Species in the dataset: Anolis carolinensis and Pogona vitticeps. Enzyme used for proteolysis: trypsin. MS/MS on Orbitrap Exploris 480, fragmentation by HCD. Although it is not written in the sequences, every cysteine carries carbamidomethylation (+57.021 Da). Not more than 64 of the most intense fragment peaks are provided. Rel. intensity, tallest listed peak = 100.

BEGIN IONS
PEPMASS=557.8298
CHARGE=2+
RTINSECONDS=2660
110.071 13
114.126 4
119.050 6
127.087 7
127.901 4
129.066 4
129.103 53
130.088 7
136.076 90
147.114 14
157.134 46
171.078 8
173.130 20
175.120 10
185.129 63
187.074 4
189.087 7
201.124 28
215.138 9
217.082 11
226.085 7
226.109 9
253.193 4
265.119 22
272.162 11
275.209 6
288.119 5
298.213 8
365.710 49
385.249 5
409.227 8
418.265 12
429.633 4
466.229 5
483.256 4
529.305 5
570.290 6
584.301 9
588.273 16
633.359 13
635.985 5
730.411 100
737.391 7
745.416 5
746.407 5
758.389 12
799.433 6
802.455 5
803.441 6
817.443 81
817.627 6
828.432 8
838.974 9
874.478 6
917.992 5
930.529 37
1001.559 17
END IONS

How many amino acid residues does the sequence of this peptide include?
A total of 11 residues.

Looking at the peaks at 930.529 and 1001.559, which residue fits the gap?
Measured gap 71.030 versus residue mass 71.037: a match to alanine (A).

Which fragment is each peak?
129.10 y1-H2O
130.09 y1-NH3
147.11 y1
157.13 a2
173.13 internal IS-CO
185.13 b2
201.12 internal IS
215.14 internal LT
272.16 internal AIS
298.21 b3
365.71 y7²⁺
385.25 b4
409.23 y8²⁺
418.27 y4
483.26 internal PSQGL
529.31 y5-NH3
633.36 y6
730.41 y7
737.39 b8-NH3
799.43 y8-H2O
817.44 y8
930.53 y9
1001.56 y10

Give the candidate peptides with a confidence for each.
  LAISPSQGLTK: very high, 99%

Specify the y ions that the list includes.
y1, y4, y6, y7, y8, y9 and y10.

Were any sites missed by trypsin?
None.